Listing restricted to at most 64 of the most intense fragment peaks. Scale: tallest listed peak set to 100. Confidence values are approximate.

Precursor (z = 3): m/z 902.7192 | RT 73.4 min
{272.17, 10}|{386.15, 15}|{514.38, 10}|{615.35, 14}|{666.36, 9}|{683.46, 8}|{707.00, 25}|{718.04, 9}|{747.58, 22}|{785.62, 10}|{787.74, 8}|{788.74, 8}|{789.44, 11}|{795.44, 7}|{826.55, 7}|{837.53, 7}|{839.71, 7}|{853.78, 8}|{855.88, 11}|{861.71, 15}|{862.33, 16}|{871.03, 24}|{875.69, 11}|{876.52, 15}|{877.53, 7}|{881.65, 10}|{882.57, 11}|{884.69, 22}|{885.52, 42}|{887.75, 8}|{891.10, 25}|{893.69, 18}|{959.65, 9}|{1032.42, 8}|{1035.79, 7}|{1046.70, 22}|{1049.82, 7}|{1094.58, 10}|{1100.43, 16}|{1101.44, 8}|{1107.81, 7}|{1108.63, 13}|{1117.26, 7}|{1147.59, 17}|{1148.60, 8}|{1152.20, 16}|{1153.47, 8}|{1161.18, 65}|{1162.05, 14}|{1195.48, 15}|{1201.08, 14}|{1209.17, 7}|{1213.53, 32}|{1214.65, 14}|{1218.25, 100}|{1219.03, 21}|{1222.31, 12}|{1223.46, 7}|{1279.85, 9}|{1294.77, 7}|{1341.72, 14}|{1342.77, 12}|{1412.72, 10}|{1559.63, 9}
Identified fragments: 272.17 is y2; 386.15 is y3; 514.38 is y5; 615.35 is y6; 683.46 is y12²⁺; 707.00 is b12²⁺; 747.58 is y13²⁺; 789.44 is y7; 959.65 is b16²⁺; 1032.42 is y9; 1046.70 is b17²⁺; 1100.43 is b9; 1101.44 is b9 isotope; 1147.59 is y10; 1148.60 is y10 isotope; 1152.20 is b20-H2O²⁺; 1161.18 is b20²⁺; 1195.48 is b10-H2O; 1209.17 is b21-H2O²⁺; 1213.53 is b10; 1214.65 is b10 isotope; 1218.25 is b21²⁺; 1341.72 is b11; 1342.77 is b11 isotope; 1412.72 is b12; 1559.63 is b13
Best match: FM[Oxidation]DSIDEM[Oxidation]VIQAFDDQC[Propionamide]TGANPR
How sure: 99%
PTMs: oxidation on M2, oxidation on M8 and propionamide on C17; Theoretical neutral mass: 2705.1408 Da; Error: -1.8 ppm; Share of listed intensity explained: 52%; Protein's organism: Clostridioides difficile; Precursor neutral mass: 2705.136 Da

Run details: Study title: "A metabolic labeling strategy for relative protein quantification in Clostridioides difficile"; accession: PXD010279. Sample from Clostridioides difficile 630. The proteins were cleaved with trypsin. Spectra were recorded on LTQ Orbitrap Velos using CID fragmentation. The fragment scans are low resolution (about ±0.5 m/z).